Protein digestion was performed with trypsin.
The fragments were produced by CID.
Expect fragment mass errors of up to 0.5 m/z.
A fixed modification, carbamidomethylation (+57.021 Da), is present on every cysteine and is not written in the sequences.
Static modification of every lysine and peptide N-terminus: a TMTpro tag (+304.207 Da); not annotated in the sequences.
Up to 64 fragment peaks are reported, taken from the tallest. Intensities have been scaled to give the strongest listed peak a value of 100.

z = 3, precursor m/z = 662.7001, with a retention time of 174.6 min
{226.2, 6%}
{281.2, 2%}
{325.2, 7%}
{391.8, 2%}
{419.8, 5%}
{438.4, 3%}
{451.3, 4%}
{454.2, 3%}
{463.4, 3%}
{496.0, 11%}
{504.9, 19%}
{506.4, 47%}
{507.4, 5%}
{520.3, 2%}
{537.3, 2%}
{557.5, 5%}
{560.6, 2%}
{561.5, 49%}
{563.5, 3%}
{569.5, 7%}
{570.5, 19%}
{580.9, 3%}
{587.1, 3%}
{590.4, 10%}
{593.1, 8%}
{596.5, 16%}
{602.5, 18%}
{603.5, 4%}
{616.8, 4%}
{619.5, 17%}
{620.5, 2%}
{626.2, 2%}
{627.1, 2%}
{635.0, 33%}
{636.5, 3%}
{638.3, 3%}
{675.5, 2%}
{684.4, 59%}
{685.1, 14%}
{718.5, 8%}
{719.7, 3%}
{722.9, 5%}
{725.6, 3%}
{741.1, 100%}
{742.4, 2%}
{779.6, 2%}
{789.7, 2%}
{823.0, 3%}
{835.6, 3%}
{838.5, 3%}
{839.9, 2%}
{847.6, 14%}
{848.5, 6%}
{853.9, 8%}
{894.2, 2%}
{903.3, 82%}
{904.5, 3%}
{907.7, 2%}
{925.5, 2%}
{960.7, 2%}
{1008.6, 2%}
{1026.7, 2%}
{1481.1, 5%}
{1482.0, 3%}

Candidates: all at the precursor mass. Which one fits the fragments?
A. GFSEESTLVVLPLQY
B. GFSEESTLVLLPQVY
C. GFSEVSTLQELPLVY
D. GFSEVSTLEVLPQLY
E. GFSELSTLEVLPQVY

GFSELSTLEVLPQVY, candidate E.

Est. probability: 0.99
Fragment assignments:
ion	m/z
y2	281.2
b7-H2O 2+	504.9
y4	506.4
y4 isotope	507.4
b8-H2O 2+	561.5
b8 2+	570.5
b3	596.5
y5-NH3	602.5
y5-NH3 isotope	603.5
y5	619.5
y5 isotope	620.5
b9 2+	635.0
b10-H2O 2+	675.5
b10 2+	684.4
y6	718.5
y6 isotope	719.7
b4	725.6
b11 2+	741.1
b5	838.5
y7	847.6
y7 isotope	848.5
b13 2+	853.9
b14 2+	903.3
y8	960.7
b7	1026.7